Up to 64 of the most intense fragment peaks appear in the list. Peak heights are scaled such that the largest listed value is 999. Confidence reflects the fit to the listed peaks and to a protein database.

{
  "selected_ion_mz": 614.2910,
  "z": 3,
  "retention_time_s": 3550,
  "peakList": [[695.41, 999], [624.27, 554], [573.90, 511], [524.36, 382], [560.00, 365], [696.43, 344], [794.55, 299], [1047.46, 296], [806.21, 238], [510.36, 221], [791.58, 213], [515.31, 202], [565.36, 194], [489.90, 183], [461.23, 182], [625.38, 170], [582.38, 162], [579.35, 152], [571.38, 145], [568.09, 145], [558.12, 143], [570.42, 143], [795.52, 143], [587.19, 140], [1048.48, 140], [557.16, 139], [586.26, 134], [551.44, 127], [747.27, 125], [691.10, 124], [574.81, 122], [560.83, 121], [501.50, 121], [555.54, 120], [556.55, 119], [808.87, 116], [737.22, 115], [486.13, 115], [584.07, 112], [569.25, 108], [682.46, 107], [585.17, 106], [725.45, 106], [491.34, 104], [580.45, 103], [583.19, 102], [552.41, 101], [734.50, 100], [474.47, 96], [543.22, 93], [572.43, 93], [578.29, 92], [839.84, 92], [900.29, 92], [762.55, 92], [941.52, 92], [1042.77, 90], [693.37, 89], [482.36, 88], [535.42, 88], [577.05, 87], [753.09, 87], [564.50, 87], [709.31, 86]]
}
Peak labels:
  461.23 y(4)+
  624.27 y(5)+ +Y
  695.41 y(6)+ +A
  794.55 y(7)+ +V
  941.52 y(8)+ +F
  806.21 y(15)++
  900.29 b(9)+
  1047.46 b(10)+ +F
  524.36 b(10)++
  573.90 b(11)++ +V
  691.10 b(13)++ +AY
  734.50 b(14)++ +S
  791.58 b(15)++ +N
  625.38 y(5)+ isotope
  696.43 y(6)+ isotope
  795.52 y(7)+ isotope
  1048.48 b(10)+ isotope
Suggested sequence: VMGEHGDSSFVAYSNIK
Match probability: 99%
Could also be: none
Chemical formula: C80H121N21O27S | Precursor error: +2.7 ppm | Backbone bonds with an ion: 8 of 16 | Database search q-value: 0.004 | Organism: Mesomycoplasma hyopneumoniae | Observed mass: 1839.851 Da | Specificity: one end was not made by the enzyme | Stretches of unproven order: V1-M2, G3-S9, I16-K17

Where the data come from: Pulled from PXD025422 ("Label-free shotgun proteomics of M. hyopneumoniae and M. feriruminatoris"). Organisms in this study: Mesomycoplasma hyopneumoniae 232 and Mycoplasma feriruminatoris. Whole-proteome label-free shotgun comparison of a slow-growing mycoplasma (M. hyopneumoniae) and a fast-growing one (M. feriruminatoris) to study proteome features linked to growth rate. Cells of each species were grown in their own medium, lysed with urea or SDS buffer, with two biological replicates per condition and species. Sample details: strain: 232; material: cells; medium: Hayflick medium without glucose with 0.5% sodium pyruvate; time: 48 h growth. Digestion was done with trypsin. Acquisition: CID on LTQ Orbitrap Velos. Fragment tolerance: 0.5 m/z.